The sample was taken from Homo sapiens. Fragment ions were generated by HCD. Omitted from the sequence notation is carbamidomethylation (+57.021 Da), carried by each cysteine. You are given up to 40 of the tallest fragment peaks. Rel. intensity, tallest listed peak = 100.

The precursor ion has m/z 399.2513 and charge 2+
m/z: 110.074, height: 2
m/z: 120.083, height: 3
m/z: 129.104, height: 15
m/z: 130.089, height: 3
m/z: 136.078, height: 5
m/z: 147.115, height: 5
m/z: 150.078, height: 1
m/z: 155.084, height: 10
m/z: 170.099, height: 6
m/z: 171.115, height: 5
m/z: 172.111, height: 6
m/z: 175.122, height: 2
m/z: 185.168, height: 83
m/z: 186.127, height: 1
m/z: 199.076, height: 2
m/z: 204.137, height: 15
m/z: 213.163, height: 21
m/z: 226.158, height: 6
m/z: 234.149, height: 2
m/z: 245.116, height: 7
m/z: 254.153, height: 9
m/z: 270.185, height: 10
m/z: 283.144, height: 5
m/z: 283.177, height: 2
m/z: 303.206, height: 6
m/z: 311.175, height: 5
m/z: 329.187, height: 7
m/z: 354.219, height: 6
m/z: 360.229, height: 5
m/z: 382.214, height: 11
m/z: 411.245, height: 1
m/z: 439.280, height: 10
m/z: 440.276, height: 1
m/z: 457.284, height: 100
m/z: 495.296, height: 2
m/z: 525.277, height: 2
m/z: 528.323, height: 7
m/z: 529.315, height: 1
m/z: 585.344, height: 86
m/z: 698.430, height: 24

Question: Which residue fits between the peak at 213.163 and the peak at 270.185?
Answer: The peaks are 57.022 apart, matching glycine (G) with residue mass 57.021.

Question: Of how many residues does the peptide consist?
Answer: 9 residues.

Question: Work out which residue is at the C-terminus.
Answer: Lysine (K).

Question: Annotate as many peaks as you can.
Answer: 147.115 (y1 +K); 204.137 (y2 +G); 303.206 (y3 +V); 360.229 (y4 +G); 457.284 (y5 +P); 528.323 (y6 +A); 585.344 (y7 +G); 698.430 (y8 +L); 213.163 (b2 +VL); 270.185 (b3 +G); 495.296 (b6 +APG); 129.104 (y1-H2O); 130.089 (y1-NH3); 186.127 (y2-H2O); 185.168 (a2); 155.084 (internal PG); 171.115 (internal LG); 254.153 (internal PGV); 283.144 (internal GAPG); 311.175 (internal PGVG)

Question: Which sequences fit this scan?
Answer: VLGAPGVGK (very high, 99%)

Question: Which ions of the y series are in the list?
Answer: y1, y2, y3, y4, y5, y6, y7 and y8.

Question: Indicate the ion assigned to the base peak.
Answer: The identity of the m/z 457.284 peak is y5: the last 5 residues (PGVGK), charge 1+.